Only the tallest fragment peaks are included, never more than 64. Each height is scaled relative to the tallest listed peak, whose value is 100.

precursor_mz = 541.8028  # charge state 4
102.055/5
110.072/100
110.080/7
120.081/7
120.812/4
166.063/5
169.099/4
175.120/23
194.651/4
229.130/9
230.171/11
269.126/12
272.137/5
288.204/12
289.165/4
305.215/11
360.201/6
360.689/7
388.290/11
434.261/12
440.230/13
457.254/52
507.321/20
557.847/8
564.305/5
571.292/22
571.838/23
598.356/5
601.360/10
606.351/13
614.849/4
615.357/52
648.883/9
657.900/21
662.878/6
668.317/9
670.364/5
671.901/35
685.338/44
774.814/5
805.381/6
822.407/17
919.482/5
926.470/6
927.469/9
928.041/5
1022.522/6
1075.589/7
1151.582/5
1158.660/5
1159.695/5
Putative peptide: [+304.2071]-EFK[+304.2071]ESLHNNPANR
Assignment confidence: 99%
PTMs: a TMTpro tag on the N-terminus and a TMTpro tag on K3 | Calculated mass: 2163.1682 Da | Precursor mass error: +6.4 ppm | Backbone bonds with an ion: 11 of 12 | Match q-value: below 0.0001 | Protein match: Voltage-dependent calcium channel gamma-3 subunit (Cacng3, Q9JJV5) | Position in protein: 298-310 | Neutral mass: 2163.182 Da
Identified fragments:
102.055/5 = imm(E)
110.072/100 = imm(H)
110.080/7 = unassigned
120.081/7 = imm(F)
120.812/4 = unassigned
166.063/5 = unassigned
169.099/4 = PA internal
175.120/23 = y_1
194.651/4 = unassigned
229.130/9 = y_4²⁺
230.171/11 = unassigned
269.126/12 = unassigned
272.137/5 = y_2-NH3
288.204/12 = unassigned
289.165/4 = y_2
305.215/11 = cleaved tag
360.201/6 = y_3
360.689/7 = unassigned
388.290/11 = unassigned
434.261/12 = b_1
440.230/13 = y_4-NH3
457.254/52 = y_4
507.321/20 = b_3²⁺
557.847/8 = unassigned
564.305/5 = unassigned
571.292/22 = y_5
571.838/23 = b_4²⁺
598.356/5 = unassigned
601.360/10 = unassigned
606.351/13 = b_5-H2O²⁺
614.849/4 = unassigned
615.357/52 = b_5²⁺
648.883/9 = unassigned
657.900/21 = unassigned
662.878/6 = unassigned
668.317/9 = y_6-NH3
670.364/5 = unassigned
671.901/35 = b_6²⁺
685.338/44 = y_6
774.814/5 = unassigned
805.381/6 = y_7-NH3
822.407/17 = y_7
919.482/5 = unassigned
926.470/6 = unassigned
927.469/9 = unassigned
928.041/5 = unassigned
1022.522/6 = y_9
1075.589/7 = unassigned
1151.582/5 = unassigned
1158.660/5 = unassigned
1159.695/5 = unassigned

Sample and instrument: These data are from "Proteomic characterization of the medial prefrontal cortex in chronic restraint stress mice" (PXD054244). The sample was taken from Mus musculus. Digestion of the proteins employed trypsin. The mass spectrometer used for acquisition was Orbitrap Fusion Lumos.